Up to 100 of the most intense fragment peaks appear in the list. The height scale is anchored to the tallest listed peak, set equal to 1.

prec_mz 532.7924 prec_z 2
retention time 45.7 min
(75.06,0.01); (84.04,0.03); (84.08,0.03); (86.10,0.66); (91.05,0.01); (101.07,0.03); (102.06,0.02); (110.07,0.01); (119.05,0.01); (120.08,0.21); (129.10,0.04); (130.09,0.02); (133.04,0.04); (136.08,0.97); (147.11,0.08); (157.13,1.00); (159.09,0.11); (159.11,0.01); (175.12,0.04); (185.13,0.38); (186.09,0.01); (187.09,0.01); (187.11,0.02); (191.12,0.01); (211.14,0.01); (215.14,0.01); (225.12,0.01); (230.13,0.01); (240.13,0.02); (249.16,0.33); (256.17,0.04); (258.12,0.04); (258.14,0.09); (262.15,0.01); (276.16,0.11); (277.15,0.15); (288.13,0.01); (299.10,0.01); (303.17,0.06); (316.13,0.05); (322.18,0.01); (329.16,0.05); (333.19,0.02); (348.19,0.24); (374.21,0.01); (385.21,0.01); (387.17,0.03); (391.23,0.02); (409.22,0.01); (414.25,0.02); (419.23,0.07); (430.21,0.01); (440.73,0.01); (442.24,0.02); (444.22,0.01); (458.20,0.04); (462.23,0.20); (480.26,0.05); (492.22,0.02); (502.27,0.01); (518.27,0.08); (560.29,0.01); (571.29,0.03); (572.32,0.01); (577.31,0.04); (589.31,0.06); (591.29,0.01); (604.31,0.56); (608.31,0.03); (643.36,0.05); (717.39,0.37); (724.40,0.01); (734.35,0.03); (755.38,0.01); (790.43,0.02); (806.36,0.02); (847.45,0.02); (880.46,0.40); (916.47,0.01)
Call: ALYLAAWEK (firm, 99%)
Mods: none; Theoretical neutral mass: 1063.5702 Da; Precursor mass error: +0.0 ppm; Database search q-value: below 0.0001; From protein: ABC-type transporter, periplasmic component (H16_A2383, Q0K943); Organism: Cupriavidus necator; Observed mass: 1063.570 Da
Annotation:
84.04  E-H2O immonium
84.08  K-NH3 immonium
86.10  L/I immonium
102.06  E immonium
129.10  y1-H2O
130.09  y1-NH3
136.08  Y immonium
147.11  y1
157.13  a2
159.09  W immonium
185.13  b2
230.13  int AW-CO
249.16  int LY-CO
256.17  int LAA
258.12  int AW
258.14  y2-H2O
276.16  y2
277.15  int LY
288.13  int WE-CO
316.13  int WE
329.16  int AAW
348.19  b3
387.17  int AWE
419.23  int YLAA
440.73  y7(2+)
442.24  int LAAW
444.22  y3-H2O
458.20  int AAWE
462.23  y3
604.31  y5
717.39  y6
880.46  y7
Another precursor seems to contribute: ELDVQGEAFQASFR, 3+, precursor 532.93. Ions: y1 175.12, y3 409.22, y4 480.26, y5 608.31, y6 755.38

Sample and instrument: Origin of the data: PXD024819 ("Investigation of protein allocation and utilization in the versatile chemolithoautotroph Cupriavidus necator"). Species sampled: Cupriavidus necator H16. The enzyme used for digestion was trypsin. Instrument: Q Exactive HF; fragmentation: HCD.